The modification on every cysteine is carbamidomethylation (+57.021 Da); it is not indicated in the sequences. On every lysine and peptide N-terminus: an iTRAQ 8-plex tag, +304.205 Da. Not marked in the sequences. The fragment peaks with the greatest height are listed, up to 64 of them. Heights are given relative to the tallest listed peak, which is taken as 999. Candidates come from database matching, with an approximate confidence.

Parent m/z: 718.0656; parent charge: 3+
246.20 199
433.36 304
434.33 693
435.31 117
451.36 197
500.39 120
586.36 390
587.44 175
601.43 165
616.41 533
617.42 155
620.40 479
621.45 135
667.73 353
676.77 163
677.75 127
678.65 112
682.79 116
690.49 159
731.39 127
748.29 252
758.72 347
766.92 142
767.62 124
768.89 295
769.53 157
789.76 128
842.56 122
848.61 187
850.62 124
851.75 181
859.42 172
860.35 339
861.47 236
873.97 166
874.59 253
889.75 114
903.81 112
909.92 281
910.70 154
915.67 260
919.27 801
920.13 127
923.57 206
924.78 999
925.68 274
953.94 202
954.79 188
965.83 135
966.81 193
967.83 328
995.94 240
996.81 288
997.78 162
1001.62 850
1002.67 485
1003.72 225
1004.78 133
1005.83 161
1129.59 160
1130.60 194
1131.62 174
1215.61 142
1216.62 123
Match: EADQLKQDLQEAR
Conf.: confident, 99%
PTMs: only the fixed ones; Elemental formula: C77[13C]14H154N26[15N]2O31; Precursor error: +0.2 ppm; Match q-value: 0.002; From protein: Merlin (Nf2, Q63648); Residues: 446-458; Neutral mass: 2151.175 Da
Peaks accounted for: y2 (246.20) | b1 (434.33) | b1 iso1 (435.31) | y5 (616.41) | y5 iso1 (617.42) | b3 (620.40) | b3 iso1 (621.45) | y6 (731.39) | y10++ (766.92) | b8++ (768.89) | y7 (859.42) | y12++ (860.35) | b10++ (889.75)

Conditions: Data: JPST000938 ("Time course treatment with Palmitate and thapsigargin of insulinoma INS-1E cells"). The sample is from Rattus rattus. Rat INS-1E insulinoma cells were treated with palmitate or thapsigargin over a time course (0, 4, 16, 24 h) in biological duplicate, each set labelled with iTRAQ 8-plex. The study maps the beta-cell proteome response to lipotoxicity and ER stress. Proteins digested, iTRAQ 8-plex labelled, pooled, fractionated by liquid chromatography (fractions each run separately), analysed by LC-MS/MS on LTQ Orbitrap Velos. Experimental condition: material: INS-1E insulinoma cells; strain: INS-1E. The peptides come from proteins digested with trypsin. These are CID spectra acquired on LTQ Orbitrap Velos. Low-resolution MS/MS; allow 0.5 m/z on fragment masses.